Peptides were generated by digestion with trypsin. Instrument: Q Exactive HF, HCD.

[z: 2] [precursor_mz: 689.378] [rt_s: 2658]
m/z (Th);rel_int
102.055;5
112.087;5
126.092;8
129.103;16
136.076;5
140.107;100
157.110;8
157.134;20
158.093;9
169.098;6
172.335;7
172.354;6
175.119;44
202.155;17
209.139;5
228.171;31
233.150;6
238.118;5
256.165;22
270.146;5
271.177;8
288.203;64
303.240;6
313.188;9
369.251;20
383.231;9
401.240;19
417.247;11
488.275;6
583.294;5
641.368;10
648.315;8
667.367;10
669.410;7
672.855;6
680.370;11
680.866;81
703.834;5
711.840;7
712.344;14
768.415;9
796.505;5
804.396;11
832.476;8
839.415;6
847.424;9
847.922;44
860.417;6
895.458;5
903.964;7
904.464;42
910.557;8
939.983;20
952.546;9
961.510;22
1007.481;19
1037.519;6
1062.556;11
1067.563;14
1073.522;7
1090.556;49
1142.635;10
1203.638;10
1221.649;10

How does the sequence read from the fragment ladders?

For precursor m/z 689.378 and charge 2+: neutral mass 1376.741 Da.

y ions in order from the C-terminus, measured from water plus a proton (19.018):
y1 175.119: +156.101 = R
y2 288.203: +113.084 = L/I
y3 417.247: +129.044 = E
y(n) 1037.519: +620.272 = a stretch that the mass alone does not identify
y(n) 1221.649: +184.130 = tentatively A + L/I, order unknown
Spacing between the final y ion and MH+: 156.10 = R

Start at 1.007 (a proton) and follow the b series from the N-terminus:
b(n) 669.410: +668.403 = a stretch that the mass alone does not identify
b(n) 832.476: +163.066 = Y
b(n) 961.510: +129.034 = E
b(n) 1090.556: +129.046 = E
b(n) 1203.638: +113.082 = L/I
From the final b ion to the full peptide (MH+, water subtracted): 156.10 = R

Joining the ladders at b 669.410 and y 1037.519: 328.17 = a stretch that the mass alone does not identify

So far the sequence reads R[gap 184.130][gap 328.17]YEELR, with masses in place of the unread parts. L stands for leucine or isoleucine, which have the same mass.

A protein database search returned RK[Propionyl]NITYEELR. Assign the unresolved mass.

184.130: K[Propionyl], 184.121 by calculation
328.17: NIT, 328.175 by calculation
Peptide mass: 1376.741 Da (calculated).

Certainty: fairly high
Fragment assignments:
parent-NH3 2+: 680.87
y2: 288.20
b8: 1090.56
y1: 175.12
b7: 961.51
a8: 1062.56
parent-H2O 2+: 680.37
y3: 417.25
b9: 1203.64
y9: 1221.65
y1-NH3: 158.09
y2-NH3: 271.18
b6: 832.48
y1-H2O: 157.11
b8-NH3: 1073.52
b5: 669.41
y8: 1037.52
imm(R-NH3): 112.09
imm(E): 102.06
imm(Y): 136.08